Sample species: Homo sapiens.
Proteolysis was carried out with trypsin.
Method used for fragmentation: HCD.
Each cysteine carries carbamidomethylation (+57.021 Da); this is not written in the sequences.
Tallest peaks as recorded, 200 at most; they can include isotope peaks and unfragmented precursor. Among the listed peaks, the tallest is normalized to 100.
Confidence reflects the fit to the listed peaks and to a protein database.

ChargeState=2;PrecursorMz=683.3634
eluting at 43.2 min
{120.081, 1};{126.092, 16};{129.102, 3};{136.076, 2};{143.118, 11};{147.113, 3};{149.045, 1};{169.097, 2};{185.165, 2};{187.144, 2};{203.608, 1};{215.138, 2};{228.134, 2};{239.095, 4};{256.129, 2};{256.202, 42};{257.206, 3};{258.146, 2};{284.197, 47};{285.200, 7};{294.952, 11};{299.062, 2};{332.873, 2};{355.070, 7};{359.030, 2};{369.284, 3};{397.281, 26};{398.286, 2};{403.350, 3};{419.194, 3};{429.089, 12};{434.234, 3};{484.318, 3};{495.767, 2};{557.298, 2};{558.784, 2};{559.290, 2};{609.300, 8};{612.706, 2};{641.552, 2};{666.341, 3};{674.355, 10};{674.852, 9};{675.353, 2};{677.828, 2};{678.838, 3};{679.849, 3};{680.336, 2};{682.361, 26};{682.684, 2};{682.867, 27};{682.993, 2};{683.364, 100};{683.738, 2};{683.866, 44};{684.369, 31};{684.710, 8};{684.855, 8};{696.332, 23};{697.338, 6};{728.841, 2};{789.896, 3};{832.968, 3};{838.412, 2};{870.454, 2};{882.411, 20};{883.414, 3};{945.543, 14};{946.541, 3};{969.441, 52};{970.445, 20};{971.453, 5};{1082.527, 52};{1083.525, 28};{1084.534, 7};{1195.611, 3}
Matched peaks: y1 +K = 147.11; y5 = 609.30; y6 +S = 696.33; y7 +W = 882.41; y8 +S = 969.44; y9 +I = 1082.53; y10 +L = 1195.61; b2 +K[Acetyl]L = 284.20; b3 +I = 397.28; b4 +S = 484.32; y1-H2O = 129.10; y2-NH3 = 258.15; a1 = 143.12; a2 = 256.20; a3 = 369.28; prec-H2O++ = 674.36; prec++ = 683.36; imm. K(ac)-NH3 = 126.09; imm. Y = 136.08; a2 isotope = 257.21; b2 isotope = 285.20; b3 isotope = 398.29; prec-H2O++ isotope = 674.85; prec-H2O++ 2nd isotope = 675.35; prec++ isotope = 683.87; prec++ 2nd isotope = 684.37; y6 isotope = 697.34; y7 isotope = 883.41; y8 isotope = 970.45; y8 2nd isotope = 971.45; y9 isotope = 1083.53; y9 2nd isotope = 1084.53
Suggested sequence: K[Acetyl]LISWSGNYQK 65%; or [Acetyl]-KLISWSGNYQK 35%
The site of the modification is ambiguous.
Species: Homo sapiens